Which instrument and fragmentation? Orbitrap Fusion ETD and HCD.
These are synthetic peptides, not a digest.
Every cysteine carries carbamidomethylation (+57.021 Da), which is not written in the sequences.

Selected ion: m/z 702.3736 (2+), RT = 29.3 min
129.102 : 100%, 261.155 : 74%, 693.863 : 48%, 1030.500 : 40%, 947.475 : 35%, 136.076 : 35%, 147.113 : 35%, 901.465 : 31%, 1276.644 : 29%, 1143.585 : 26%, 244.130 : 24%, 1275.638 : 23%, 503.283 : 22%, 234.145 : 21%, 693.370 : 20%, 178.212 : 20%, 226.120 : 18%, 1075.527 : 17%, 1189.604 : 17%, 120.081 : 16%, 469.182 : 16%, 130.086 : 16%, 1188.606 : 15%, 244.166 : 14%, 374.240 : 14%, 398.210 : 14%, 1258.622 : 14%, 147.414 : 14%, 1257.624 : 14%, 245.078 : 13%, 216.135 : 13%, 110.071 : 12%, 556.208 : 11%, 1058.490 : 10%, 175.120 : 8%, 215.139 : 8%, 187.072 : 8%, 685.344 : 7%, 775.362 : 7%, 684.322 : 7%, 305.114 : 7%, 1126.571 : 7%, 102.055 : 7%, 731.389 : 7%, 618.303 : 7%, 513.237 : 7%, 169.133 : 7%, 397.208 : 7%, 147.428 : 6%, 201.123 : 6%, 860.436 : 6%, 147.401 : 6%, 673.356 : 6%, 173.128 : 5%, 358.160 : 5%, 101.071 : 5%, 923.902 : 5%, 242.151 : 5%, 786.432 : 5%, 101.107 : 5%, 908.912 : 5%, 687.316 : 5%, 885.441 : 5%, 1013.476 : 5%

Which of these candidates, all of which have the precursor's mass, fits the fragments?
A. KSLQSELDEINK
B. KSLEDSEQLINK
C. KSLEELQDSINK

A, namely KSLQSELDEINK.

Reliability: confident, 99%
Explained peaks:
  147.113 y1
  261.155 y2
  374.240 y3
  503.283 y4
  618.303 y5
  731.389 y6
  860.436 y7
  947.475 y8
  1075.527 y9
  1188.606 y10
  1275.638 y11
  216.135 b2
  673.356 b6
  786.432 b7
  901.465 b8
  1030.500 b9
  1143.585 b10
  1257.624 b11
  129.102 y1-H2O
  130.086 y1-NH3
  244.130 y2-NH3
  1058.490 y9-NH3
  1258.622 y11-NH3
  1013.476 b9-NH3
  1126.571 b10-NH3
  101.107 a1
  693.370 parent-H2O 2+
  693.863 parent-NH3 2+
  173.128 int SL-CO
  201.123 int SL
  242.151 int LQ
  245.078 int DE
  358.160 int ELD
  101.071 imm. Q
  102.055 imm. E
  1189.604 y10 isotope
  1276.644 y11 isotope